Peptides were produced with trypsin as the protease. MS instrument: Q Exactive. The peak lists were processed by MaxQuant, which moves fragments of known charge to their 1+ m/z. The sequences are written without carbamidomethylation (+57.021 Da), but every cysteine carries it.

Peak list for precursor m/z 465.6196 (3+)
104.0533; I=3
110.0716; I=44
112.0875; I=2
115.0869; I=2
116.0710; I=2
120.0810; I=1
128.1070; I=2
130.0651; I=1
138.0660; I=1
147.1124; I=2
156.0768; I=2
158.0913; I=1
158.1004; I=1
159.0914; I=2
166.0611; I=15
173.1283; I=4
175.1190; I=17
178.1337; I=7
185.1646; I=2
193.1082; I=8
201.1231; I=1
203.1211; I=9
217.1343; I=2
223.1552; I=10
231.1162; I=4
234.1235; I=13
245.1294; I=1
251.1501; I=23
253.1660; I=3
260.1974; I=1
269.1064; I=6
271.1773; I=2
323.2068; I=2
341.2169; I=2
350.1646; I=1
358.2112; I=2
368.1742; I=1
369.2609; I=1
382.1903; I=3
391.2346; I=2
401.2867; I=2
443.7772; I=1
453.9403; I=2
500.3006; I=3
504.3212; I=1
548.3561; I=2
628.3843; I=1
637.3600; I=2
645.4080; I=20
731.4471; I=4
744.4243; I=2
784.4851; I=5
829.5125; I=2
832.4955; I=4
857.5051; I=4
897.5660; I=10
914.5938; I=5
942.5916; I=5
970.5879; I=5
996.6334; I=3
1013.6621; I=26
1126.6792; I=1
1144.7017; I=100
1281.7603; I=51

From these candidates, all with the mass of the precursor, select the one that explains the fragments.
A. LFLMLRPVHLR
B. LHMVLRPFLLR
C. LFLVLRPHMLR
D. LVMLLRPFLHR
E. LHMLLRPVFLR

Candidate B. Ion types: b and y; matched: 3 for A, 11 for B, 2 for C, 3 for D and 6 for E.

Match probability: 0.99
Annotated peaks:
m/z 104.0533: Imm-M
m/z 110.0716: Imm-H
m/z 112.0875: Imm-R-17
m/z 120.0810: Imm-F
m/z 158.0913: y1-17
m/z 175.1190: y1
m/z 203.1211: int(MV-28)
m/z 217.1343: int(PF-28)
m/z 223.1552: a2
m/z 231.1162: int(MV)
m/z 245.1294: int(PF)
m/z 251.1501: b2
m/z 269.1064: int(HM)
m/z 271.1773: y2-17
m/z 323.2068: y5^2+
m/z 358.2112: int(PFL)
m/z 368.1742: int(HMV)
m/z 369.2609: int(VLR)
m/z 382.1903: b3
m/z 401.2867: y3
m/z 500.3006: int(MVLR)
m/z 548.3561: y4
m/z 628.3843: y5-17
m/z 645.4080: y5
m/z 784.4851: y6-17
m/z 897.5660: y7-17
m/z 914.5938: y7
m/z 996.6334: y8-17
m/z 1013.6621: y8
m/z 1144.7017: y9
m/z 1281.7603: y10